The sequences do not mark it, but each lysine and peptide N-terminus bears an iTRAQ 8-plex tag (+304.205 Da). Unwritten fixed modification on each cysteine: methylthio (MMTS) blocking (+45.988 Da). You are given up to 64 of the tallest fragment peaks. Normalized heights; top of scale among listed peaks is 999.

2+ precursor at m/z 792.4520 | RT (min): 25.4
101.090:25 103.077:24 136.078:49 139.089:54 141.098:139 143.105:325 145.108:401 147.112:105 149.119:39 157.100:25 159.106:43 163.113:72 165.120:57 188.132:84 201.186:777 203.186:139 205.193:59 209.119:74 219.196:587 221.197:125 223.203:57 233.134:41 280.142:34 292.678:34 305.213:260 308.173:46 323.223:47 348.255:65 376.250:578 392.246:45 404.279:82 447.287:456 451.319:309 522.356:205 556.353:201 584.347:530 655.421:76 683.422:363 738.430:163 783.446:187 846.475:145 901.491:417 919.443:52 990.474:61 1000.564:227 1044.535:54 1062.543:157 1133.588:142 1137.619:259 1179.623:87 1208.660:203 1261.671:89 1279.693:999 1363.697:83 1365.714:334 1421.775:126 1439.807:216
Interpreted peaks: 136.078 -> imm Y, 305.213 -> whole tag, 308.173 -> int(AHV), 348.255 -> a(1), 376.250 -> b(1), 447.287 -> b(2), 451.319 -> y(1), 522.356 -> y(2), 556.353 -> a(3), 584.347 -> b(3), 655.421 -> a(4), 683.422 -> b(4), 738.430 -> y(4), 783.446 -> p-H2O++, 846.475 -> b(5), 901.491 -> y(5), 1000.564 -> y(6), 1044.535 -> b(7)-H2O, 1062.543 -> b(7), 1133.588 -> b(8), 1137.619 -> y(7), 1208.660 -> y(8)
Proposed peptides:
* AAHVYSEAK	confident, 99%
Molecular formula: C57[13C]14H114N18[15N]2O20; Theoretical neutral mass: 1582.8929 Da; Error: -2.2 ppm; Bond coverage: 7 of 8; Neutral mass: 1582.889 Da

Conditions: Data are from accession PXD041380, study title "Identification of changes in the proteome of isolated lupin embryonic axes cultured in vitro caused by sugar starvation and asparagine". Organisms in this study: Lupinus albus and Lupinus mutabilis. Sample conditions: material: embryonic axes; time: 96 h in vitro culture; medium: Heller medium. Digestion enzyme: trypsin. Mass spectrometer used: Q Exactive.